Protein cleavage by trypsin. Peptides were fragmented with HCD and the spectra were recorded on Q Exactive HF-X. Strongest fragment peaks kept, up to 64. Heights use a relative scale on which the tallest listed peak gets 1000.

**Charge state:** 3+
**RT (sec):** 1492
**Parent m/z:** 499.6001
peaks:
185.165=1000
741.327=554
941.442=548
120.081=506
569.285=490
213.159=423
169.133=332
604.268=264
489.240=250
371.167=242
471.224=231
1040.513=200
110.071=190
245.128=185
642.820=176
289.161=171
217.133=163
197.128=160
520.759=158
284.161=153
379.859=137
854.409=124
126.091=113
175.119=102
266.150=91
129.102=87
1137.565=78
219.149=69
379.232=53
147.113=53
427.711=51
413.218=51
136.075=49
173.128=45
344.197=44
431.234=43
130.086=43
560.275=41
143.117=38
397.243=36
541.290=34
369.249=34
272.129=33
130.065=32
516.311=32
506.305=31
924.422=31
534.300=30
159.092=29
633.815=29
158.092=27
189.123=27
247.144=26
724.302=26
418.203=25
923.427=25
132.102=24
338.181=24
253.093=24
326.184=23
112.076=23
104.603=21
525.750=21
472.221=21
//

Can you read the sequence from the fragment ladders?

The precursor m/z of 499.6001 at charge 3+ translates to a neutral mass of 1495.778 Da.

From a start of water plus a proton (19.018), the y ions read from the C-terminal end:
y1 175.119: +156.101 = R
y2 289.161: +114.042 = N
y3 418.203: +129.042 = E
y4 489.240: +71.037 = A
y5 604.268: +115.028 = D
y6 741.327: +137.059 = H
y7 854.409: +113.082 = L/I
y8 941.442: +87.033 = S
y9 1040.513: +99.071 = V
y10 1137.565: +97.052 = P
From the last y ion to the whole peptide (MH+): 359.22 = an unresolved gap

These steps get as far as (359.22 Da)PVSLHDAENR, leaving the gaps open. Each L may be isoleucine.

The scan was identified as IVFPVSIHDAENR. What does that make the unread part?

IVF accounts for the 359.22 gap (calc. 359.221).
Peptide mass: 1495.778 Da (calculated).

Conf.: very high, 99%
Assigned peaks: 110.07 imm H, 120.08 imm F, 158.09 y1-NH3, 169.13 internal PV-CO, 175.12 y1, 185.17 a2, 197.13 internal PV, 213.16 b2, 217.13 internal FP-CO, 219.15 internal VF-CO, 245.13 internal FP, 247.14 internal VF, 253.09 internal HD, 266.15 internal PVS-H2O, 284.16 internal PVS, 289.16 y2, 338.18 internal SIH, 344.20 internal VFP, 371.17 y6^2, 379.86 y10^3, 397.24 internal PVSI, 418.20 y3, 427.71 y7^2, 471.22 y8^2, 489.24 y4, 520.76 y9^2, 534.30 internal PVSIH, 560.28 y10-H2O^2, 569.29 y10^2, 604.27 y5, 633.82 y11-H2O^2, 642.82 y11^2, 724.30 y6-NH3, 741.33 y6, 854.41 y7, 923.43 y8-H2O, 924.42 y8-NH3, 941.44 y8, 1040.51 y9, 1137.57 y10